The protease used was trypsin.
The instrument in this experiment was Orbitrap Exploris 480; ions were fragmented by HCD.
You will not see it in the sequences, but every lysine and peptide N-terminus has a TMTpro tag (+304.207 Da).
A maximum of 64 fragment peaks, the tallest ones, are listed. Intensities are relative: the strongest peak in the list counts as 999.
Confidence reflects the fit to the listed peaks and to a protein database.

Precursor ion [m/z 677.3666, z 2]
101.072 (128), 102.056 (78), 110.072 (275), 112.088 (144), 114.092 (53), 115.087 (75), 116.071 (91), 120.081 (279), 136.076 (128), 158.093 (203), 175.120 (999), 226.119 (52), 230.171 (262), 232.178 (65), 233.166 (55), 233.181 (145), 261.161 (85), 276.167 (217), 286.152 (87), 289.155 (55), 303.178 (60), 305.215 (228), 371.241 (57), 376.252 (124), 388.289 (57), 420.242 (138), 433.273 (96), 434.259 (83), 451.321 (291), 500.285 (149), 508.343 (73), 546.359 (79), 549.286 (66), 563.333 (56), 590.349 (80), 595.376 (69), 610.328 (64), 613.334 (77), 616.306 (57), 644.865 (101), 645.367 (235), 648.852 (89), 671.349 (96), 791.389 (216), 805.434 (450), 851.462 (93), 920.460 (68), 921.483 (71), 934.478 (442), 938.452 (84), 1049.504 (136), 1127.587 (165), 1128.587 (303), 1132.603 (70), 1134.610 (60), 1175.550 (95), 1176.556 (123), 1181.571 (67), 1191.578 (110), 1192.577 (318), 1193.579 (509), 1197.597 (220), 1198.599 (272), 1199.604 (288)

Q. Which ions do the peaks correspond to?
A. 175.120 is y1 +R | 303.178 is y2 +Q | 563.333 is y4 +FL | 805.434 is y6 +QN | 934.478 is y7 +E | 420.242 is b1 +D | 549.286 is b2 +E | 791.389 is b4 +QN | 938.452 is b5 +F | 158.093 is y1-NH3 | 286.152 is y2-NH3 | 101.072 is Q immonium | 102.056 is E immonium | 112.088 is R-NH3 immonium | 120.081 is F immonium | 305.215 is cleaved tag

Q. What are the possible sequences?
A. DEQNFLQR 90%

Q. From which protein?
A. Asialoglycoprotein receptor 1 (Asgr1, P34927), residues 195 to 202.

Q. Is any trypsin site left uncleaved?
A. No.

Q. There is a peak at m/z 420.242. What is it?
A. Assignment for m/z 420.242: b1, i.e. the first residue (D), charge 1+.

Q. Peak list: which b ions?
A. b1, b2, b4 and b5.